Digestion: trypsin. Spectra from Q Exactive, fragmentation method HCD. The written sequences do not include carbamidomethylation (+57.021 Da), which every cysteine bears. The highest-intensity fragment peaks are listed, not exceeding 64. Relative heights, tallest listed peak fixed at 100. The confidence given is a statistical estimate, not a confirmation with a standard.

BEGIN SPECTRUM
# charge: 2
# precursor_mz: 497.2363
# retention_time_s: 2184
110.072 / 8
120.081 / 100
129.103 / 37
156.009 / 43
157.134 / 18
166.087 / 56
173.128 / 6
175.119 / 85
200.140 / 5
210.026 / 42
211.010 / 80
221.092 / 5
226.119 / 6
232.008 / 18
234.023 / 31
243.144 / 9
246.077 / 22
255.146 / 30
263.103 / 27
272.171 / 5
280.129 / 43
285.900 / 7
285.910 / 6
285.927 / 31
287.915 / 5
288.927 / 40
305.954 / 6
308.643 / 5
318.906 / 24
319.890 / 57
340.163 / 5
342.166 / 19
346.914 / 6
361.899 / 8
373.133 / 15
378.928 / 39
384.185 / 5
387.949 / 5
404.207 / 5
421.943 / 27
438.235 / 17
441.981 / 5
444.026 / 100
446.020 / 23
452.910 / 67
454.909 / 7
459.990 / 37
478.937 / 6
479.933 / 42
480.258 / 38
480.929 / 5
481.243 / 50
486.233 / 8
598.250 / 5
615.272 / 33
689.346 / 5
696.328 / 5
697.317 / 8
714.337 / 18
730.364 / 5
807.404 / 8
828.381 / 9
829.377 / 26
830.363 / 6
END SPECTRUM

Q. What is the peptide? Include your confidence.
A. NKDQEVNF
P(correct): 98%
Could also be: nothing close

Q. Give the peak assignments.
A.
mz,ion
120.081,imm F
166.087,y1+
226.119,b2-NH3+
243.144,b2+
263.103,y2-NH3+
280.129,y2+
340.163,b3-H2O+
373.133,int DQE
486.233,b4+
598.250,b5-NH3+
615.272,b5+
696.328,b6-H2O+
697.317,b6-NH3+
714.337,b6+
828.381,b7+

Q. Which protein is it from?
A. Protein S100-A6 (S100A6, P06703), residues 63 to 70.

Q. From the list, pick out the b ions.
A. b2, b4, b5, b6 and b7.

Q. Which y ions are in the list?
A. y1 and y2.